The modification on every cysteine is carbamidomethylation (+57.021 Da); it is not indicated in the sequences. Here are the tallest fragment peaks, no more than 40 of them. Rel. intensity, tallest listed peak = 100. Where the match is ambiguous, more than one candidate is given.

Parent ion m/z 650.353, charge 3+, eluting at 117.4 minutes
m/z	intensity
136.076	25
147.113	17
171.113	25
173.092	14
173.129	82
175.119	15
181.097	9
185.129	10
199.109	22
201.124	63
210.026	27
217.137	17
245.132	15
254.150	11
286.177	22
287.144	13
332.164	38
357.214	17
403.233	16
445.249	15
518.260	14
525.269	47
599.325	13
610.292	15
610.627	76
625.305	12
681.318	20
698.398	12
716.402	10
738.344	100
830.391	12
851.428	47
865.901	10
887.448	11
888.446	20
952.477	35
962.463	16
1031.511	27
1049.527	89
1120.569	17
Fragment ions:
ion	m/z
imm(Y)	136.076
y1	147.113
internal-IG	171.113
internal-TA	173.092
a2	173.129
internal-PT-H2O	181.097
internal-AL	185.129
internal-PT	199.109
b2	201.124
internal-LM-CO	217.137
internal-LM	245.132
internal-TAL	286.177
b3	332.164
internal-TALA	357.214
y4	403.233
b4	445.249
y5	518.260
y10^2+	525.269
y6	681.318
b7-H2O	698.398
b7	716.402
y7	738.344
y8	851.428
y9	952.477
y10-H2O	1031.511
y10	1049.527
y11	1120.569
Best hit: SLMLVTALAPTIGYDNAAK [firm, 99%]
Mods: none
Formula: C87H145N21O27S
Calculated monoisotopic mass: 1948.0339 Da
Share of listed intensity explained: 77%
Backbone bonds with an ion: 13 of 18
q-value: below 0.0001
Precursor neutral mass: 1948.037 Da

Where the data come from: enzyme=trypsin. Instrument for these spectra: Q Exactive.